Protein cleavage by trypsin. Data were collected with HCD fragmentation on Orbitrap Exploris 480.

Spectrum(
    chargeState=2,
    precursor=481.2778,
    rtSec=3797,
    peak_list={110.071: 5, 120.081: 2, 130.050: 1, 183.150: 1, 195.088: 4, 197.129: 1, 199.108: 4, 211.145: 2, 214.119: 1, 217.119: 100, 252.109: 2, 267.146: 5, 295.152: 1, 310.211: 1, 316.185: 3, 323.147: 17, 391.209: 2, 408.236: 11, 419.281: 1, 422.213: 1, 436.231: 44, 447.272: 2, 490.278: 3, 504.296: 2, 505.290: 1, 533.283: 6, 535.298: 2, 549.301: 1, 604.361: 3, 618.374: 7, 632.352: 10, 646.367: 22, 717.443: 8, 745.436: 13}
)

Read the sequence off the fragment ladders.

The precursor's neutral mass is 960.541 Da, given m/z 481.2778 and charge 2+.

b ladder, starting at 1.007 for a proton, read from the N-terminus:
b2 195.088: +194.081 = tentatively G + H, order unknown
b3 252.109: +57.021 = G
b4 323.147: +71.038 = A
b5 436.231: +113.084 = L/I
b6 533.283: +97.052 = P
b7 646.367: +113.084 = L/I
b8 745.436: +99.069 = V
From the end of the b ladder to the whole peptide (MH+, less water): 198.10 = tentatively P + T, order unknown

Reading, N- to C-terminus: {194.081}GALPLV{198.10} (unresolved stretches are given as masses). Mass does not tell L from I, so L stands for either.

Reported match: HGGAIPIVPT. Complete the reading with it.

HG weighs 194.080, for the gap of 194.081.
PT weighs 198.100, for the gap of 198.10.
Peptide mass: 960.539 Da (calculated).

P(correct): 0.99
Peaks accounted for: 217.12 is y2+ | 436.23 is b5+ | 646.37 is b7+ | 323.15 is b4+ | 745.44 is b8+ | 408.24 is a5+ | 717.44 is a8+ | 618.37 is a7+ | 533.28 is b6+ | 110.07 is immonium H | 267.15 is b6++ | 199.11 is y2-H2O+ | 195.09 is b2+ | 316.19 is y3+ | 211.15 is internal IP | 252.11 is b3+ | 310.21 is internal PIV | 505.29 is a6+ | 295.15 is a4+ | 183.15 is internal IP-CO | 197.13 is internal VP